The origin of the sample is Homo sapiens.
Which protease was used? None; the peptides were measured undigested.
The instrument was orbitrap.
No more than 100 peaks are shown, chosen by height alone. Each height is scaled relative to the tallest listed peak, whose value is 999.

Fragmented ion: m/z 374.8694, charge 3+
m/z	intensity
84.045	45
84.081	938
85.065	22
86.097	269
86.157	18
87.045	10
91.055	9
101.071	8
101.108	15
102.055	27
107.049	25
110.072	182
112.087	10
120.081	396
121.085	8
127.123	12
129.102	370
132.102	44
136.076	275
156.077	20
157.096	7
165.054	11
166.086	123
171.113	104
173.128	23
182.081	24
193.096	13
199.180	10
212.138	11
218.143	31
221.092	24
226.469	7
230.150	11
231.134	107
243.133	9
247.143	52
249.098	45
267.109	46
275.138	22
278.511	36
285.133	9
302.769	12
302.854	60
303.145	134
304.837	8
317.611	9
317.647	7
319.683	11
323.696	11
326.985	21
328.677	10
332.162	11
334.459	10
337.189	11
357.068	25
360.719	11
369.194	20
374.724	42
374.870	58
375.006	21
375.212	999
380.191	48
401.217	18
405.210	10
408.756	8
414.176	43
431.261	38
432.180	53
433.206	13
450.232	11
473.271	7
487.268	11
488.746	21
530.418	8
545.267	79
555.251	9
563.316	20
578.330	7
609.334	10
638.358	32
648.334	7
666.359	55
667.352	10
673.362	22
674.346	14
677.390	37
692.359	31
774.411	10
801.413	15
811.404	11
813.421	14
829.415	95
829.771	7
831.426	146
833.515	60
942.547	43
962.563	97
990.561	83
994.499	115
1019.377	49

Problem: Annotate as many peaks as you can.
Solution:
166.086: y1
303.145: y2
432.180: y3
545.267: y4
673.362: y5
337.189: y5++
774.411: y6
831.426: y7
994.499: y8
450.232: b4
578.330: b5
285.133: y2-H2O
414.176: y3-H2O
328.677: y5-NH3++
813.421: y7-H2O
488.746: y8-H2O++
275.138: b2-NH3
332.162: b3-NH3
433.206: b4-NH3
101.108: a1
369.194: p-NH3+++
374.870: p+++
380.191: int(IEH)
84.045: imm. E-H2O
84.081: imm. K-NH3
86.097: imm. L/I
102.055: imm. E
110.072: imm. H
120.081: imm. F
136.076: imm. Y
121.085: imm. F isotope

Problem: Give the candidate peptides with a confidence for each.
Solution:
1) KYGTKIEHF (prob. 0.99)

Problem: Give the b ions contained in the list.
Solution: b4 and b5.

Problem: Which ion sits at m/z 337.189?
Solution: The peak at m/z 337.189 is assigned to y5++, which represents the last 5 residues (KIEHF), charge 2+.